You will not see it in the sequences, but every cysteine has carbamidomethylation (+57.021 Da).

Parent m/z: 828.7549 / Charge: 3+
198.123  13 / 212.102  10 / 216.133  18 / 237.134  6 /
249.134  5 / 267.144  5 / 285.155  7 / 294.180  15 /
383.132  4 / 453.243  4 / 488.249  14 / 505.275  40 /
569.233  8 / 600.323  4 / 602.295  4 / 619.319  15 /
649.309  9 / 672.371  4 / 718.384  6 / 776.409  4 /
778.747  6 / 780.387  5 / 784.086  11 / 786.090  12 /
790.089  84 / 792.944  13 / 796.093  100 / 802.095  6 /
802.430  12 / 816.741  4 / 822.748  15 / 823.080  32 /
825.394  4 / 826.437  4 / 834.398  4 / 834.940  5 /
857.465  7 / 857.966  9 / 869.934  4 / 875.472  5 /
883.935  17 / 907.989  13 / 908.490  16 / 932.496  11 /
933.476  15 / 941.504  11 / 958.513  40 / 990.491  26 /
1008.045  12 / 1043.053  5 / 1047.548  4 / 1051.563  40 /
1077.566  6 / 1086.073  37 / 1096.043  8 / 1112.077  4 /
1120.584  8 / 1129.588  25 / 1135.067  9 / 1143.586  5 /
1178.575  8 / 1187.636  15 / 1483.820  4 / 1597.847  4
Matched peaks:
- 294.180: y2
- 505.275: y4
- 619.319: y5
- 718.384: y6
- 1187.636: y11
- 672.371: y12^2
- 792.944: y14^2
- 857.465: y15^2
- 907.989: y16^2
- 958.513: y17^2
- 1008.045: y18^2
- 1051.563: y19^2
- 1135.067: y20^2
- 1178.575: y21^2
- 216.133: b2
- 383.132: b3
- 569.233: b5
- 649.309: b11^2
- 834.398: b15^2
- 883.935: b16^2
- 933.476: b17^2
- 990.491: b18^2
- 1096.043: b20^2
- 488.249: y4-17
- 602.295: y5-17
- 1043.053: y19-17^2
- 1086.073: y20-98^2
- 1129.588: y21-98^2
- 198.123: b2-18
- 285.155: b3-98
- 600.323: b11-98^2
- 825.394: b15-18^2
- 834.940: b16-98^2
- 941.504: b18-98^2
- 1120.584: b21-98^2
- 796.093: parent-98^3
- 822.748: parent-18^3
- 823.080: parent-17^3
- 212.102: int. NP
- 857.966: y15^2 isotope
- 908.490: y16^2 isotope
ID: KSS[Phospho]SVTTELQRPSSVVVNPNFK 75% / KSSS[Phospho]VTTELQRPSSVVVNPNFK 20%
Localization is not certain.
Neutral mass: 2483.243 Da

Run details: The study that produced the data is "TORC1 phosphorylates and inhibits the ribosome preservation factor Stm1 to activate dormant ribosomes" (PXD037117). The study covers Saccharomyces cerevisiae and Homo sapiens. The sample: extract: phosphopeptides (Fe(III)-IMAC enrichment). Tandem mass spectra were obtained on Orbitrap Fusion Lumos.